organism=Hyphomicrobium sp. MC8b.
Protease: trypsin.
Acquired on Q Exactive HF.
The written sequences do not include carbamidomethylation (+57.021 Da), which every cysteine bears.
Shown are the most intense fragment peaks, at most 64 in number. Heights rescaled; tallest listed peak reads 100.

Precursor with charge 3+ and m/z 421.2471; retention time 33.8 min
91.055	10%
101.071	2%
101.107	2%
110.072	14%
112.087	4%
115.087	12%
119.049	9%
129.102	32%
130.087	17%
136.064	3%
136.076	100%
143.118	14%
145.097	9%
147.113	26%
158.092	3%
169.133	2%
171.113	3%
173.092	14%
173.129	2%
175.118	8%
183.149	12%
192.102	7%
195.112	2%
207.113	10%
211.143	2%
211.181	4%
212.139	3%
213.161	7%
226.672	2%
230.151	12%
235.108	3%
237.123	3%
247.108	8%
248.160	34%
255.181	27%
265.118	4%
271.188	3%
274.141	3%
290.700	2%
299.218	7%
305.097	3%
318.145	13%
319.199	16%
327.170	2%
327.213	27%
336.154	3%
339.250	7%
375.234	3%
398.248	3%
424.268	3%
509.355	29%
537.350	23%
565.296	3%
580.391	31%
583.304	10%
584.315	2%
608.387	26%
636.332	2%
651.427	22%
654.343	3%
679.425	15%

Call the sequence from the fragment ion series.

The precursor ion (m/z 421.2471, charge 3+) has a neutral mass of 1260.719 Da.

Here is the y series, read from the C-terminus and starting from water plus a proton (19.018):
y1 147.113: +128.095 = K
y2 248.160: +101.047 = T
y3 319.199: +71.039 = A
y5 583.304: +264.105 = a gap (could be T + Y, in either order)
y6 654.343: +71.039 = A
Between the last y ion and the whole peptide (MH+): 607.38 = residues left unassigned

In the b series, reading runs from the N-terminus and begins at a proton (1.007):
b2 171.113: +170.106 = a gap (could be A + V, or G + L/I, in either order)
b3 327.213: +156.100 = R
b4 424.268: +97.055 = P
b5 537.350: +113.082 = L/I
b6 608.387: +71.037 = A
b7 679.425: +71.038 = A

These steps get as far as (170.106 Da)RPLAA(264.105 Da)ATK, leaving the gaps open. L = Leu or Ile.

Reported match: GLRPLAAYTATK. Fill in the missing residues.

GL accounts for the 170.106 gap (calc. 170.106).
YT accounts for the 264.105 gap (calc. 264.111).
Calculated mass 1260.719 Da; observed 1260.719 Da.

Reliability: near certain
Fragment ions: 136.08 (imm(Y)) | 248.16 (y2) | 129.10 (y1-18) | 580.39 (a6) | 509.36 (a5) | 327.21 (b3) | 147.11 (y1) | 608.39 (b6) | 537.35 (b5) | 651.43 (a7) | 130.09 (y1-17) | 319.20 (y3) | 679.43 (b7) | 143.12 (a2) | 173.09 (int(TA)) | 318.15 (int(AYT-18)) | 183.15 (int(PL-28)) | 230.15 (y2-18) | 207.11 (int(AY-28)) | 583.30 (y5) | 145.10 (int(TA-28)) | 247.11 (int(YT-18)) | 299.22 (a3) | 112.09 (imm(R-17)) | 265.12 (int(YT)) | 654.34 (y6) | 171.11 (b2) | 237.12 (int(YT-28)) | 424.27 (b4) | 274.14 (int(TAT)) | 336.15 (int(AYT)) | 565.30 (y5-18) | 235.11 (int(AY)) | 211.14 (int(PL)) | 636.33 (y6-18) | 101.11 (imm(K))